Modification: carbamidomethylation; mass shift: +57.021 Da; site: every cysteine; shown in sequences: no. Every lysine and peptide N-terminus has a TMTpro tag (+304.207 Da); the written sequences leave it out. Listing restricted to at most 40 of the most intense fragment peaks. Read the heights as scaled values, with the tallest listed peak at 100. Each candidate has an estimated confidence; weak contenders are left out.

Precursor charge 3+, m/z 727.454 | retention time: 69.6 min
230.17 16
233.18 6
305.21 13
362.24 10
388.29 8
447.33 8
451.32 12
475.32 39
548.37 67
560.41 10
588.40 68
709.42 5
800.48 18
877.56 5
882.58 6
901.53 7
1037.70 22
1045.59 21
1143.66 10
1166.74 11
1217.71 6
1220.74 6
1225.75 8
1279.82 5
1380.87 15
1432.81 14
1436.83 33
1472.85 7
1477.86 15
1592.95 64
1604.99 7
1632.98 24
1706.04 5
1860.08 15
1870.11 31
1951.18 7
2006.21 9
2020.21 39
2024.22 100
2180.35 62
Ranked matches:
#1 GLIPDTLEGKPK [confident, 99%]
Elemental formula: C81[13C]21H173N17[15N]6O27; Calculated monoisotopic mass: 2179.3398 Da; Intensity explained: 57%; Bond coverage: 9 of 11; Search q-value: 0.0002; Source protein: Serine racemase (Srr, Q76EQ0); Taxon: Rattus norvegicus; Measured neutral mass: 2179.340 Da; Order taken from the database: P4-D5, G9-K10
Annotation:
intact tag: 305.21
b1+: 362.24
a2+: 447.33
y1+: 451.32
b2+: 475.32
y2+: 548.37
a3+: 560.41
b3+: 588.40
b5+: 800.48
b6+: 901.53
y4+: 1037.70
b8+: 1143.66
y5+: 1166.74
y6+: 1279.82
y7+: 1380.87
y9+: 1592.95
a10+: 1604.99
b10+: 1632.98
y10+: 1706.04
precursor+: 2180.35

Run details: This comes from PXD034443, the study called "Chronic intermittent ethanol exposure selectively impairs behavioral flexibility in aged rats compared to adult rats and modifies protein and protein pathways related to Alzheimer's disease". Sample: Rattus norvegicus. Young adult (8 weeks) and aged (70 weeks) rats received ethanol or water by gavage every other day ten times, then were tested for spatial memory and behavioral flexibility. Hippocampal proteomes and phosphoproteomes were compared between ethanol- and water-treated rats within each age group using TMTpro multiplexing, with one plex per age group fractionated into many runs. Digestion: trypsin. Instrument | Q Exactive HF.